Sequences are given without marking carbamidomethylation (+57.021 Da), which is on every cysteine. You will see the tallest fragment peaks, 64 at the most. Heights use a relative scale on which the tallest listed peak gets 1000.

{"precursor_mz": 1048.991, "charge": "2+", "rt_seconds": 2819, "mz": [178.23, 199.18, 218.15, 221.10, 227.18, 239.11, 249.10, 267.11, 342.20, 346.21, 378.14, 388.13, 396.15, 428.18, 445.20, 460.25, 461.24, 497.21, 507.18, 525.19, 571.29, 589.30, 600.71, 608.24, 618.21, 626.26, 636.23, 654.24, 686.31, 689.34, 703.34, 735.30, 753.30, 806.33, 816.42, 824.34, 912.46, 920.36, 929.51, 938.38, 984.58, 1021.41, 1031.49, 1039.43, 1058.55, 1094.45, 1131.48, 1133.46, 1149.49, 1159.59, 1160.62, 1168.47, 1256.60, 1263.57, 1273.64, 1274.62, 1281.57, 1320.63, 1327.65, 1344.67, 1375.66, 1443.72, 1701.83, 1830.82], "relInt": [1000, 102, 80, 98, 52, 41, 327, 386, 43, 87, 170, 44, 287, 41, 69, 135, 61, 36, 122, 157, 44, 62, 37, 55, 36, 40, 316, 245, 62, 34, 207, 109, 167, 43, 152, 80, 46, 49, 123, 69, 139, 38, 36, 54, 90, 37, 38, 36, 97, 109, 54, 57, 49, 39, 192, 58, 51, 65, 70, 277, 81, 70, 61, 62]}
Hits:
1) EHEEEVANTELLNENGAAK	99%
Intensity explained: 68%
Cleavages seen: 15 of 18
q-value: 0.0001
Neutral mass: 2095.967 Da
Residues the ladder does not order: E1-H2, G16-A17, A18-K19
Assignments: 267.11 b2+, 249.10 b2-H2O+, 636.23 b5-H2O+, 396.15 b3+, 1344.67 y13+, 654.24 b5+, 703.34 y7+, 1273.64 y12+, 378.14 b3-H2O+, 753.30 b6+, 525.19 b4+, 816.42 y8+, 460.25 y5+, 929.51 y9+, 507.18 b4-H2O+, 735.30 b6-H2O+, 1159.59 y11+, 199.18 internal LL-CO, 1058.55 y10+, 346.21 y4+, 218.15 y2+, 824.34 b7+, 1443.72 y14+, 1327.65 y13-NH3+, 938.38 b8+, 686.31 y7-NH3+, 589.30 y6+, 1701.83 y16+, 1168.47 b10+, 1039.43 b9+, 227.18 internal LL, 1281.57 b11+, 920.36 b8-H2O+, 1256.60 y12-NH3+, 571.29 y6-H2O+, 388.13 internal EEE, 806.33 b7-H2O+, 239.11 a2+, 1263.57 b11-H2O+, 1021.41 b9-H2O+

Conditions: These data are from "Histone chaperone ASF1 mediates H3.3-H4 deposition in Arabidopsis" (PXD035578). The origin of the sample is Arabidopsis thaliana. The peptides result from digestion with trypsin. Spectra were acquired by HCD fragmentation.